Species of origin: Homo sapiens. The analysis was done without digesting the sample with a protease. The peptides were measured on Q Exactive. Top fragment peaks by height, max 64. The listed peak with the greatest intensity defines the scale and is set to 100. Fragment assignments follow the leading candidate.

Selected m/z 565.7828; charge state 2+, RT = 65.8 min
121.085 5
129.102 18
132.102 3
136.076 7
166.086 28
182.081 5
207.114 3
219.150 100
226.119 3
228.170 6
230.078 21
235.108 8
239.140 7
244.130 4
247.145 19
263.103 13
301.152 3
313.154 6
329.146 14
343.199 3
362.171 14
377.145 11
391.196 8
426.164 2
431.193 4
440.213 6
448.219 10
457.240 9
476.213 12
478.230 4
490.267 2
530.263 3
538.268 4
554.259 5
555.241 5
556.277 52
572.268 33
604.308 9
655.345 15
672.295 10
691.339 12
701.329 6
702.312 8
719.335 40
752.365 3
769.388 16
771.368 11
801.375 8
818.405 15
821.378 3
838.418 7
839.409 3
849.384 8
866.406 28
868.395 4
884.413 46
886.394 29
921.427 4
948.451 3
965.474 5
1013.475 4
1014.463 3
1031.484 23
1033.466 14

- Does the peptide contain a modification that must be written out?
  No modifications to list.

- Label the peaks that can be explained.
  166.086 = y1 +F, 313.154 = y2 +F, 556.277 = y4 +KD, 655.345 = y5 +V, 769.388 = y6 +N, 884.413 = y7 +D, 1031.484 = y8 +F, 247.145 = b2 +VF, 362.171 = b3 +D, 476.213 = b4 +N, 818.405 = b7 +VKD, 965.474 = b8 +F, 538.268 = y4-H2O, 752.365 = y6-NH3, 866.406 = y7-H2O, 1013.475 = y8-H2O, 1014.463 = y8-NH3, 801.375 = b7-NH3, 948.451 = b8-NH3, 219.150 = a2, 448.219 = a4, 228.170 = int VK, 230.078 = int DN, 235.108 = int FD-CO, 244.130 = int KD, 263.103 = int FD, 329.146 = int DNV, 343.199 = int VKD, 377.145 = int FDN, 391.196 = int KDF, 457.240 = int DNVK, 490.267 = int VKDF

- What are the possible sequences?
  VFDNVKDFF
Probability correct: 0.99

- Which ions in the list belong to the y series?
  y1, y2, y4, y5, y6, y7 and y8.

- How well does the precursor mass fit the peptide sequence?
  The theoretical value, m/z 565.7795, yields a relative error of +5.9 ppm.

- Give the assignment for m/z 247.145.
  Peak m/z 247.145 -> b2: the first 2 residues (VF), charge 1+.

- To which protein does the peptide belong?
  GPI ethanolamine phosphate transferase 1 (PIGN, O95427), residues 178 to 186.